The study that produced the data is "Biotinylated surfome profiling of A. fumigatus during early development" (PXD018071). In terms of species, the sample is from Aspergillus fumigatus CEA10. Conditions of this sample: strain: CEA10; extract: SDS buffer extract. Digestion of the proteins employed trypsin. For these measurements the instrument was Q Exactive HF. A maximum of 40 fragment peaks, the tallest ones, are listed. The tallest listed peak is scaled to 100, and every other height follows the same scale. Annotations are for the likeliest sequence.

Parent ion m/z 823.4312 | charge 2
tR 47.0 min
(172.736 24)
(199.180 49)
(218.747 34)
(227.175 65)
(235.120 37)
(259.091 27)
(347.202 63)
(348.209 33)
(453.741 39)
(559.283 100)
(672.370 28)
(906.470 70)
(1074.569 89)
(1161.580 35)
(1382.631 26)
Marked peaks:
* 347.202 = y3
* 559.283 = y5
* 672.370 = y6
* 906.470 = y8
* 453.741 = y8^2
* 1074.569 = y10
* 1161.580 = y11
* 227.175 = b2
* 199.180 = a2
* 235.120 = internal-PH
* 259.091 = internal-EE
Interpretation: ILEESPAPHLPDATR
Match probability: 99%
Modifications: none
Elemental formula: C72H116N20O24
Cleavages seen: 7 of 14
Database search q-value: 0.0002
Species: Aspergillus fumigatus
Order taken from the database: P6-A7, P8-H9, P11-D12, A13-R15